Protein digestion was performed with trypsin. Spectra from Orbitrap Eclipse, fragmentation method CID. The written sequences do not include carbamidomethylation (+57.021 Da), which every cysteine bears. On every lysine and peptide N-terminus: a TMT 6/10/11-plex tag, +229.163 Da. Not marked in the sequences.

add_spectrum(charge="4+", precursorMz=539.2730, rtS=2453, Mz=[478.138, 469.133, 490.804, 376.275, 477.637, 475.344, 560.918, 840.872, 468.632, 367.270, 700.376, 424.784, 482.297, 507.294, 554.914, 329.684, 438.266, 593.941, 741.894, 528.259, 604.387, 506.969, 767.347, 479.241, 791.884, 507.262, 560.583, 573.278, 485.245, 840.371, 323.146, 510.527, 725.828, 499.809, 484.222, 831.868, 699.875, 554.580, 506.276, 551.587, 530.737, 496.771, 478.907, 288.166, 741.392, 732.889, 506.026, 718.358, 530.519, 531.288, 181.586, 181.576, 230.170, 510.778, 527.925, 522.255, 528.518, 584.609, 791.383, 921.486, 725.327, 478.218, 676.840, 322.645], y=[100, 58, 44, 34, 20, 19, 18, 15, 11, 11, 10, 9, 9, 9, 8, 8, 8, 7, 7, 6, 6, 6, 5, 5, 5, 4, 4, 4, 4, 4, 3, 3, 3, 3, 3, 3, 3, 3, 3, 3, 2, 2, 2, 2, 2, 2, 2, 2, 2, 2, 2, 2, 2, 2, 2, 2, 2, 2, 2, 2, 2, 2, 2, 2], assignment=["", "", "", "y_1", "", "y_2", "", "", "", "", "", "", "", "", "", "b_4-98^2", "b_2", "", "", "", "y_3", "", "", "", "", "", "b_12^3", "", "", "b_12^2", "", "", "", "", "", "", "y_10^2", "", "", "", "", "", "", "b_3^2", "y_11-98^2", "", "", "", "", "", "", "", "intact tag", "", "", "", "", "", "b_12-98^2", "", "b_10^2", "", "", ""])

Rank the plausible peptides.
- AHHT[+79.9663]GERTSYTEVK (0.90)
- AHHTGERTS[+79.9663]YTEVK (0.05)
These differ only in where the modification sits.

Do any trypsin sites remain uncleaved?
1, after R7.

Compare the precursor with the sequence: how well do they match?
Since the calculated m/z is 539.2741, the error works out to -2.0 ppm.

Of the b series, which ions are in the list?
b2, b3, b10 and b12.